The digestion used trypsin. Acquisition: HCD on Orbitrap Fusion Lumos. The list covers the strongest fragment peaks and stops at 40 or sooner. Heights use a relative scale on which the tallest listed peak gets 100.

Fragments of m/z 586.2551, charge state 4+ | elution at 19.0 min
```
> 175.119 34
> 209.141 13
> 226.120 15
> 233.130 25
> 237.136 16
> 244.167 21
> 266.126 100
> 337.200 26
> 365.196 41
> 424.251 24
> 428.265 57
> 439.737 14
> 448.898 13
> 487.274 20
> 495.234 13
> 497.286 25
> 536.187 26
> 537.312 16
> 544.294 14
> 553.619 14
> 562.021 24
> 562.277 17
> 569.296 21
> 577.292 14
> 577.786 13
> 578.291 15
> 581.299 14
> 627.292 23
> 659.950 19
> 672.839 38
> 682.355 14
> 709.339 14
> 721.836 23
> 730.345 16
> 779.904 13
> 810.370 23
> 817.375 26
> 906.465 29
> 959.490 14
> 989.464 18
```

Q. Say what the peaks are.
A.
175.119,y1 +R
428.265,y4 +PGV
721.836,y13(2+)
659.950,y17(3+)
266.126,b3 +AGH
365.196,b4 +V
497.286,y5-H3PO4
959.490,y10-H3PO4
544.294,y11-H3PO4(2+)
672.839,y13-H3PO4(2+)
730.345,y14-H3PO4(2+)
810.370,y15-H3PO4(2+)
337.200,a4
209.141,int(HV-CO)
237.136,int(HV)
536.187,int(PYC[Carbamidomethyl]D)

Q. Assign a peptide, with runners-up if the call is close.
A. AGHVPYC[Carbamidomethyl]DPC[Carbamidomethyl]KGPNGHS[Phospho]PGVR (0.99)

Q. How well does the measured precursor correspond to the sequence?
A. Error in ppm: +1.3 (calculated m/z 586.2543).